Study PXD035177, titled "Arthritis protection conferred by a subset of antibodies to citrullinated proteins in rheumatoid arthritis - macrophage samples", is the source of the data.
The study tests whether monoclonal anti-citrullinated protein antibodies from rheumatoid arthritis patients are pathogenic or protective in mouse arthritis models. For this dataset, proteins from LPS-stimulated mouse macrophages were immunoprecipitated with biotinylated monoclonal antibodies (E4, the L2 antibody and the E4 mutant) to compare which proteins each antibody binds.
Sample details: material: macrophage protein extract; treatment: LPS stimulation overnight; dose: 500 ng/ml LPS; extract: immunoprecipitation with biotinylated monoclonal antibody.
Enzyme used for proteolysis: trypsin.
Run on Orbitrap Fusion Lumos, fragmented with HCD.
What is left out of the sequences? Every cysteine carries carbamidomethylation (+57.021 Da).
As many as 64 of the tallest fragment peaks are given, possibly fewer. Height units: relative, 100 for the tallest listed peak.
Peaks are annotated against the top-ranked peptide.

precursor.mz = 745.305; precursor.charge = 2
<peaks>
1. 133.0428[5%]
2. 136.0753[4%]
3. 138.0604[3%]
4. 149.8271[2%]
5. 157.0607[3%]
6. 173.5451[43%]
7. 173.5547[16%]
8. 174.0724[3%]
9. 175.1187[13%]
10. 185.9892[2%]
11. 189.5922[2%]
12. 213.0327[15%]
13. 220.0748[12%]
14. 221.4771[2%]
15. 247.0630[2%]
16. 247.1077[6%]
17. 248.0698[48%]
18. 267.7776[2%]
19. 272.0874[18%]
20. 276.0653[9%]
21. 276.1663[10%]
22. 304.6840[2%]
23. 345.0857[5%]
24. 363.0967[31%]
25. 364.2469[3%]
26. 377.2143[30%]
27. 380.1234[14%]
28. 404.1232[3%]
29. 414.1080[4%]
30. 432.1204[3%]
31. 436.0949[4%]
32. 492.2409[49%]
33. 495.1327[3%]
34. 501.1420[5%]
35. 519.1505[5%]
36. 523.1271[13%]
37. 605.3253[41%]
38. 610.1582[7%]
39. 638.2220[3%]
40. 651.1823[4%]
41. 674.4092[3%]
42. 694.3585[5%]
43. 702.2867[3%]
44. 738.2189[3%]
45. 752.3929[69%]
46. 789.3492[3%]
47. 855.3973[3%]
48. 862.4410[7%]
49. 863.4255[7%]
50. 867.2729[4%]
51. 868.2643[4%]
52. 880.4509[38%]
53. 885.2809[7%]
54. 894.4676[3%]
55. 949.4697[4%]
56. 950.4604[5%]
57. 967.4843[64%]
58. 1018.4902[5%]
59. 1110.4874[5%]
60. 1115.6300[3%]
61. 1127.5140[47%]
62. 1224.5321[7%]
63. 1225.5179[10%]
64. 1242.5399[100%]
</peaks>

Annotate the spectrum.
1242.5399 -> y10 | 752.3929 -> y6 | 967.4843 -> y8 | 492.2409 -> y4 | 248.0698 -> b2 | 1127.5140 -> y9 | 605.3253 -> y5 | 880.4509 -> y7 | 363.0967 -> b3 | 377.2143 -> y3 | 523.1271 -> b4 | 175.1187 -> y1 | 220.0748 -> a2 | 1225.5179 -> y10-NH3 | 276.1663 -> y2 | 276.0653 -> int(CD) | 610.1582 -> b5 | 863.4255 -> y7-NH3 | 1224.5321 -> y10-H2O | 862.4410 -> y7-H2O | 885.2809 -> b7 | 133.0428 -> imm(C(cam)) | 345.0857 -> b3-H2O | 1110.4874 -> y9-NH3 | 950.4604 -> y8-NH3 | 436.0949 -> int(CDC) | 868.2643 -> b7-NH3 | 949.4697 -> y8-H2O | 867.2729 -> b7-H2O | 495.1327 -> a4 | 738.2189 -> b6

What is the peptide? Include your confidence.
1) SCDCSQFLDTTR (prob. 0.99)